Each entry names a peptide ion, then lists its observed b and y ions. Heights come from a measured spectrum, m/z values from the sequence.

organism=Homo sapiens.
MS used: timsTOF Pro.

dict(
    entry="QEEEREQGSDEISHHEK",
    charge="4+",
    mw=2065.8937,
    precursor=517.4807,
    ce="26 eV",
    ms2=[
    (207.111, 42, "y3^2"),
    (319.156, 100, "y5^2"),
    (413.214, 31, "y3"),
    (497.733, 64, "y8^2"),
    (550.273, 59, "y4"),
    (594.742, 43, "b10^2"),
    (637.305, 82, "y5"),
    (750.389, 54, "y6"),
    (801.337, 34, "b6"),
    (879.432, 28, "y7"),
    (986.417, 28, "b8"),
    (1138.512, 42, "y10"),
    (1317.519, 22, "b11")
]
)

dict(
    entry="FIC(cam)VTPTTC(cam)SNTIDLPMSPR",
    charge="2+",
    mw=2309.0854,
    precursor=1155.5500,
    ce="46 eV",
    ms2=[
    (359.204, 52, "y3"),
    (520.259, 100, "b4"),
    (587.297, 36, "y5"),
    (621.307, 81, "b5"),
    (1230.615, 26, "y11"),
    (1390.645, 53, "y12"),
    (1491.693, 23, "y13"),
    (1689.793, 41, "y15")
]
)

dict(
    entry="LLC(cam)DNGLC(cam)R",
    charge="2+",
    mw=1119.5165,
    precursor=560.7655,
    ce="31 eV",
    ms2=[
    (387.206, 49, "b3"),
    (505.255, 87, "y4"),
    (619.298, 54, "y5"),
    (673.297, 44, "b6"),
    (734.325, 42, "y6"),
    (894.356, 100, "y7"),
    (1007.440, 26, "y8")
]
)

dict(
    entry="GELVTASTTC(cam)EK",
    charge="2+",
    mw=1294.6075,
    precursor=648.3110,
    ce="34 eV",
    ms2=[
    (300.155, 58, "b3"),
    (399.224, 48, "b4"),
    (436.186, 76, "y3"),
    (500.271, 85, "b5"),
    (537.234, 72, "y4"),
    (638.281, 90, "y5"),
    (725.313, 100, "y6"),
    (796.351, 48, "y7"),
    (897.398, 83, "y8"),
    (996.467, 75, "y9"),
    (1109.551, 49, "y10")
]
)

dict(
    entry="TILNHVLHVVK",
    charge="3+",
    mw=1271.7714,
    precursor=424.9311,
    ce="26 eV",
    ms2=[
    (246.181, 100, "y2"),
    (345.250, 22, "y3"),
    (347.734, 45, "y6^2"),
    (416.264, 58, "y7^2"),
    (464.772, 41, "b8^2"),
    (482.309, 25, "y4"),
    (514.306, 29, "b9^2"),
    (529.827, 47, "y9^2"),
    (579.325, 87, "b5"),
    (595.393, 37, "y5"),
    (678.393, 16, "b6"),
    (694.461, 39, "y6"),
    (791.477, 20, "b7"),
    (831.520, 50, "y7"),
    (928.536, 52, "b8"),
    (945.563, 25, "y8")
]
)

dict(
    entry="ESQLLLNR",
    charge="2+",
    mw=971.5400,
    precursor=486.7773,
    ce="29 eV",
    ms2=[
    (289.162, 13, "y2"),
    (402.246, 39, "y3"),
    (458.225, 25, "b4"),
    (515.330, 66, "y4"),
    (571.309, 14, "b5"),
    (628.414, 100, "y5"),
    (756.473, 40, "y6"),
    (843.505, 23, "y7")
]
)

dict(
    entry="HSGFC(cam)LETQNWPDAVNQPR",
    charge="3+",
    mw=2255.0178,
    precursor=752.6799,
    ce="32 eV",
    ms2=[
    (272.172, 17, "y2"),
    (400.230, 31, "y3"),
    (416.176, 42, "b7^2"),
    (429.188, 17, "b4"),
    (448.733, 46, "y8^2"),
    (466.700, 43, "b8^2"),
    (514.273, 25, "y4"),
    (541.773, 33, "y9^2"),
    (587.751, 64, "b10^2"),
    (589.219, 31, "b5"),
    (598.794, 42, "y10^2"),
    (613.342, 21, "y5"),
    (680.791, 26, "b11^2"),
    (684.379, 27, "y6"),
    (702.303, 24, "b6"),
    (799.406, 32, "y7"),
    (831.345, 58, "b7"),
    (896.458, 100, "y8"),
    (932.393, 38, "b8"),
    (992.934, 30, "b17^2"),
    (1059.987, 20, "y18^2"),
    (1060.452, 7, "b9"),
    (1082.538, 18, "y9"),
    (1174.495, 23, "b10"),
    (1196.581, 31, "y10"),
    (1360.574, 6, "b11"),
    (1425.687, 13, "y12")
]
)